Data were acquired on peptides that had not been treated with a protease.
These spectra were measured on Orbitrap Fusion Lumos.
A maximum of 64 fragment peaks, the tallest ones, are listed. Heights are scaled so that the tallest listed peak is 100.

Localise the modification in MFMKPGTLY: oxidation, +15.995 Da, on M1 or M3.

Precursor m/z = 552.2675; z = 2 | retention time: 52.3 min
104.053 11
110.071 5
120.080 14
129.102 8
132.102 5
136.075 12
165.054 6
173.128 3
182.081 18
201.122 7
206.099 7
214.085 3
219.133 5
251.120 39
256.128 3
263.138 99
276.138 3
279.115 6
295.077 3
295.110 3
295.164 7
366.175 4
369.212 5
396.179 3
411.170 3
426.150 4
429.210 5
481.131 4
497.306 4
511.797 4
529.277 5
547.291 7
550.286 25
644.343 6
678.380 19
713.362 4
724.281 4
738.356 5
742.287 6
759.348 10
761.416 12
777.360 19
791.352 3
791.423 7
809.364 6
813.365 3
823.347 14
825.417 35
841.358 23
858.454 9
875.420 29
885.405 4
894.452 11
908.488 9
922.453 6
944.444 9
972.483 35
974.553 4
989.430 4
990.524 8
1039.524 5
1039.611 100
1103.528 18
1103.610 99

Judged by b2 at 279.115, y7 at 825.417 and y8 at 972.483, the fit is to M3 and not to M1. The modified site is M3, giving MFM[Oxidation]KPGTLY.

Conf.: almost certain
Fragment matches: imm M = 104.053 | imm F = 120.080 | imm Y = 136.075 | y1 = 182.081 | a2 = 251.120 | PGT internal = 256.128 | b2 = 279.115 | y2 = 295.164 | PGTL internal = 369.212 | b7-18^2+ = 396.179 | b3 = 426.150 | y5 = 550.286 | y6 = 678.380 | y7-64 = 761.416 | b7-18 = 791.352 | b7 = 809.364 | y7 = 825.417 | b8-64 = 858.454 | a8 = 894.452 | y8-64 = 908.488 | b8 = 922.453 | y8 = 972.483 | prec = 1103.528